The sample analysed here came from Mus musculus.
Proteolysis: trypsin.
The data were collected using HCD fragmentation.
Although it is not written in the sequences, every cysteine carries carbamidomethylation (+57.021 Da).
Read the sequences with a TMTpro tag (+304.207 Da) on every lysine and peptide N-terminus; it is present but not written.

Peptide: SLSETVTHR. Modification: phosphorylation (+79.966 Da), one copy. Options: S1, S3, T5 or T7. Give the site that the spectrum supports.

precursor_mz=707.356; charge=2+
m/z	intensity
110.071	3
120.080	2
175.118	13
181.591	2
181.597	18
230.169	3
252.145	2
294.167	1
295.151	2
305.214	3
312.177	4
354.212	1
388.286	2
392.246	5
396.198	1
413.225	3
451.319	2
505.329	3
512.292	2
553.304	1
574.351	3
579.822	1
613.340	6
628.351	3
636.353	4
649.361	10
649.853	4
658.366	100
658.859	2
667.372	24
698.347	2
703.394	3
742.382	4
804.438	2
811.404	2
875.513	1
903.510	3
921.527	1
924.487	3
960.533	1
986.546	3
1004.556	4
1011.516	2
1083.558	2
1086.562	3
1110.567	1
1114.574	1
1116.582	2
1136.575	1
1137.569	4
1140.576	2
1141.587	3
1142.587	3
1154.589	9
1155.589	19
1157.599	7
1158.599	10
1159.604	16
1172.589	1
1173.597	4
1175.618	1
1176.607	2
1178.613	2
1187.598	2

The signal assigned to b1 at 392.246 and b2 at 505.329 is compatible with S3 and not with S1. The ions y5 at 613.340 and y6 at 742.382 fit S3 and not T5. Checked against y3 at 413.225, y5 at 613.340 and y6 at 742.382: S3 fits, no fit for T7. The modification is placed on S3, which gives SLS(+79.97)ETVTHR.

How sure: confident, 99%
Peaks accounted for:
110.07  imm H
175.12  y1
294.17  y2-H2O
295.15  y2-NH3
305.21  cleaved tag
312.18  y2
392.25  b1
396.20  y3-NH3
413.23  y3
505.33  b2
512.29  y4
574.35  b3-H3PO4
613.34  y5
658.37  parent-H3PO4(2+)
698.35  parent-H2O(2+)
703.39  b4-H3PO4
742.38  y6
804.44  b5-H3PO4
811.40  y7-H3PO4
903.51  b6-H3PO4
924.49  y8-H3PO4
1004.56  b7-H3PO4